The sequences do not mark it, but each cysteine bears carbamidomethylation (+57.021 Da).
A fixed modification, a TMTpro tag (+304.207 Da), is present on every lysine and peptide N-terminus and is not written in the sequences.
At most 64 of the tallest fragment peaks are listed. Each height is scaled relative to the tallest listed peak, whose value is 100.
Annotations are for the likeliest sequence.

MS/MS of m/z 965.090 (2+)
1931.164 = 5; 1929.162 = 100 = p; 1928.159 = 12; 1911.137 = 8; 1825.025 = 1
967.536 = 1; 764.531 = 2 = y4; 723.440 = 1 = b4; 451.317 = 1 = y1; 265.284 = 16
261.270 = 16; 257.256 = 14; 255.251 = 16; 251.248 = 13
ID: ASFITANGVSLLK
Est. probability: 90%
Modifications: only the fixed ones; Formula: C76[13C]14H151N17[15N]4O24; Intensity explained: 51%; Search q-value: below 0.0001; Order not shown by the fragments: A1-I4, T5-V9, S10-L12

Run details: The sample was prepared from Cricetulus griseus. Digested with trypsin. The instrument was timsTOF Pro.